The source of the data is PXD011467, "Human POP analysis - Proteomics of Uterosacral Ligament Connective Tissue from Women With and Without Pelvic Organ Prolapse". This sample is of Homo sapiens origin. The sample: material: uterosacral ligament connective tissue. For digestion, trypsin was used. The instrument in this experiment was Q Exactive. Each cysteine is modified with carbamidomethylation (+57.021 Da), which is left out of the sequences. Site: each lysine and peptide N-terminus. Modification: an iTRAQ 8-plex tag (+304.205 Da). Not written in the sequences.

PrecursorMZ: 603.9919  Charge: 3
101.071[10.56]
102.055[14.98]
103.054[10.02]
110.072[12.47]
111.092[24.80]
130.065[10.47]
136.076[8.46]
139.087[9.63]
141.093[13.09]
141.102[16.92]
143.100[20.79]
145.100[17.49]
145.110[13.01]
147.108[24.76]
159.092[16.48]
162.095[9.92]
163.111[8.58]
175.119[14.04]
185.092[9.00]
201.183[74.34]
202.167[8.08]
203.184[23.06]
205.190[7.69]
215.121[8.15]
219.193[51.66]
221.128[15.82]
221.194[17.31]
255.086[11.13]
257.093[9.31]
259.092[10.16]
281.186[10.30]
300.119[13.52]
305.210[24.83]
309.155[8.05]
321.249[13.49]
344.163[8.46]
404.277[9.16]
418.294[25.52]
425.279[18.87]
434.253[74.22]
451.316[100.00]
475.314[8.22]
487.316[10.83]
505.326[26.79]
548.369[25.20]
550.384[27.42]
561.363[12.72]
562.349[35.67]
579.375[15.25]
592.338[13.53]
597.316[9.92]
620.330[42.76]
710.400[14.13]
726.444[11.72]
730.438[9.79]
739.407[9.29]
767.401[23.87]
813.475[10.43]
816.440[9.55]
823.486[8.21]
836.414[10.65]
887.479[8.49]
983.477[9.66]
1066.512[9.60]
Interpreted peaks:
451.316 → y1 +K
579.375 → y2 +Q
726.444 → y3 +F
434.253 → b1 +E
620.330 → b2 +W
767.401 → b3 +F
983.477 → b5 +SE
561.363 → y2-H2O
562.349 → y2-NH3
836.414 → b4-H2O
1066.512 → b6-H2O
592.338 → a2
739.407 → a3
101.071 → imm Q
102.055 → imm E
159.092 → imm W
305.210 → whole tag
Assignment: EWFSETFQK
Reliability: 0.99
Close rivals: nothing close
Molecular formula: C71[13C]14H124N18[15N]2O23
Theoretical neutral mass: 1808.9559 Da
Error: -1.1 ppm
Intensity explained: 37%
Cleavages seen: 7 of 8
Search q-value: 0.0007
Protein: Apolipoprotein C-I (APOC1, P02654)
Protein positions: 66-74
Precursor neutral mass: 1808.954 Da
Order not shown by the fragments: S4-E5